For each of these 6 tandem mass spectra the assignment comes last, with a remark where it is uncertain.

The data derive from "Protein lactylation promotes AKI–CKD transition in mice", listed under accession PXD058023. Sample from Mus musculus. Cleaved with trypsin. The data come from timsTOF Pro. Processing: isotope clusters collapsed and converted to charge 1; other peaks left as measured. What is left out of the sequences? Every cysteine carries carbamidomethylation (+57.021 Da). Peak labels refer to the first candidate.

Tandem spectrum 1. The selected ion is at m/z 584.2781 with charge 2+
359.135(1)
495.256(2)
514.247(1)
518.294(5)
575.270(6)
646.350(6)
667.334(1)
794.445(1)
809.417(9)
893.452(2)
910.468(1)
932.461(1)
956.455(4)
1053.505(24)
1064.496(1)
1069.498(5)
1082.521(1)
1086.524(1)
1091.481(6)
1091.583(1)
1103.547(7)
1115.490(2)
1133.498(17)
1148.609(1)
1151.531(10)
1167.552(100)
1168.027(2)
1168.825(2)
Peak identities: 518.294 (y3 +K[hydroxyisobutyryl]ER), 646.350 (y4 +Q), 809.417 (y5 +Y), 956.455 (y6 +M[Oxidation]), 1053.505 (y7 +P), 359.135 (b3 +NPM[Oxidation]), 575.270 (prec-H2O(2+)), 1167.552 (prec)
Top candidate: NPM[Oxidation]YQK[hydroxyisobutyryl]ER
Assignment confidence: very likely, 90%
Other contenders: -
Mass error: +2.3 ppm | Taxon: Mus musculus | Measured neutral mass: 1166.542 Da

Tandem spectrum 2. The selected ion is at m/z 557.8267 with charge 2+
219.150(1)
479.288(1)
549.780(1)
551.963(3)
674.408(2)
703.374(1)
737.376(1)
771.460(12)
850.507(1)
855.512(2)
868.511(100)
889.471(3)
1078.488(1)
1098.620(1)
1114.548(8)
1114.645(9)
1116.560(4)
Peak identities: 674.408 (y5), 771.460 (y6 +P), 868.511 (y7 +P), 850.507 (y7-H2O), 219.150 (a2), 1114.645 (prec)
Top candidate: FVPPALEK[hydroxyisobutyryl]K
Assignment confidence: long shot, 35%
Other contenders: something else (likely, 65%)
Measured neutral mass: 1113.639 Da

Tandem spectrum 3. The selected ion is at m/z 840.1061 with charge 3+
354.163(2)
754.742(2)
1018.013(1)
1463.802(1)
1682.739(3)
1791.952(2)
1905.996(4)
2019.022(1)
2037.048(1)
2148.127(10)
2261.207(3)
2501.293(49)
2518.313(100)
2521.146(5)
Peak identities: 1791.952 (y15), 1905.996 (y16 +N), 2148.127 (y18 +LE), 2261.207 (y19 +I), 354.163 (b3-NH3), 2518.313 (prec)
Top candidate: QEILENK[hydroxyisobutyryl]DVVVQHVHFDGLGR
Assignment confidence: long shot, 30%
Other contenders: something else (likely, 70%)
Measured neutral mass: 2517.296 Da

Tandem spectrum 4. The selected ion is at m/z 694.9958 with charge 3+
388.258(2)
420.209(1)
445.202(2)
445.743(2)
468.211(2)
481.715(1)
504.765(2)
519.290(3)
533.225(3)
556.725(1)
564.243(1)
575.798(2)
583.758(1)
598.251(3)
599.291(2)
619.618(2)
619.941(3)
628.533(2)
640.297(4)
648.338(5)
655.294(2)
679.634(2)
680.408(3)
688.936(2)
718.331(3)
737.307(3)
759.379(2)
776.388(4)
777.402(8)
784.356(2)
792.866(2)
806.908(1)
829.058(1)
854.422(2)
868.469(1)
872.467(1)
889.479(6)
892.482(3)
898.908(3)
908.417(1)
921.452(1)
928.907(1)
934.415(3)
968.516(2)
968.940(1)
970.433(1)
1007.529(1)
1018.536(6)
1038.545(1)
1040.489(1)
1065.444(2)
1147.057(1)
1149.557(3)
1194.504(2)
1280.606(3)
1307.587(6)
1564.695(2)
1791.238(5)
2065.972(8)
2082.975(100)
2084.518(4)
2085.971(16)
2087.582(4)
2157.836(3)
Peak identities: 388.258 (y3 +QLK), 519.290 (y4 +M), 648.338 (y5 +E), 776.388 (y6 +Q), 889.479 (y7 +L), 1018.536 (y8 +E), 1149.557 (y9 +M), 934.415 (b7), 1065.444 (b8 +M), 533.225 (b8(2+)), 1194.504 (b9 +E), 1307.587 (b10 +L), 718.331 (b11(2+) +Q), 1564.695 (b12 +E), 968.940 (b15(2+) +MQL), 759.379 (y6-NH3), 872.467 (y7-NH3), 2082.975 (prec)
Top candidate: AM[Oxidation]KDEEK[hydroxyisobutyryl]MELQEMQLK
Assignment confidence: toss-up, 45%
Other contenders: AM[Oxidation]K[hydroxyisobutyryl]DEEKMELQEMQLK (toss-up, 40%); something else (long shot, 15%)
Taxon: Mus musculus | Measured neutral mass: 2081.966 Da

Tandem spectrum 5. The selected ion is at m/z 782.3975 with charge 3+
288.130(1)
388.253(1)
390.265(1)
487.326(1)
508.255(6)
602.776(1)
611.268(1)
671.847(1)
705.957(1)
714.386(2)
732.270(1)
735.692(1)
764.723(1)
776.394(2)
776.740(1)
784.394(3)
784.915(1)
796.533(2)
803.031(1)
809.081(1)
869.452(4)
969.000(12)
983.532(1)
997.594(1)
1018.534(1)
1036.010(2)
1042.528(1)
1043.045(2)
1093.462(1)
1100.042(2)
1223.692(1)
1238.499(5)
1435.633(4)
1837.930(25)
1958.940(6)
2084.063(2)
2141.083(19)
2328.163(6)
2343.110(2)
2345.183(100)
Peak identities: no assignments
Top candidate: no confident match
Measured neutral mass: 2344.171 Da

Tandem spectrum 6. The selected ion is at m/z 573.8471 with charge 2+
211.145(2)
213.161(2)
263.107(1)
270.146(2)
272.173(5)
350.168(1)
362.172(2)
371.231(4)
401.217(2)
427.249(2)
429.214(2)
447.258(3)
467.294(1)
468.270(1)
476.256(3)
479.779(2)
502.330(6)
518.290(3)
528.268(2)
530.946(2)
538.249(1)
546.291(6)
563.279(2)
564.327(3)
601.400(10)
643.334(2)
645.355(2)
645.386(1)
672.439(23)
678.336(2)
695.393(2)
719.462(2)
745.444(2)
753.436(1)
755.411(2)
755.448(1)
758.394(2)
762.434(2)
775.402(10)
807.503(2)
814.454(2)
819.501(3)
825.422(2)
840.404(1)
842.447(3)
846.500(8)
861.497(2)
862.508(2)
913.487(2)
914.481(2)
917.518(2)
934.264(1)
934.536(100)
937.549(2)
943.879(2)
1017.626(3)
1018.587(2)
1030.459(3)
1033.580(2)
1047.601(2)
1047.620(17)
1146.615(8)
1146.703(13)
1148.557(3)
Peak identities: 502.330 (y3 +K[hydroxyisobutyryl]IR), 601.400 (y4 +V), 672.439 (y5 +A), 819.501 (y6 +F), 934.536 (y7 +D), 1047.620 (y8 +I), 213.161 (b2 +VI), 546.291 (b5 +DFA), 645.355 (b6 +V), 917.518 (y7-NH3)
Top candidate: VIDFAVK[hydroxyisobutyryl]IR
Assignment confidence: very likely, 90%
Other contenders: -
Mass error: -1.0 ppm | Measured neutral mass: 1145.680 Da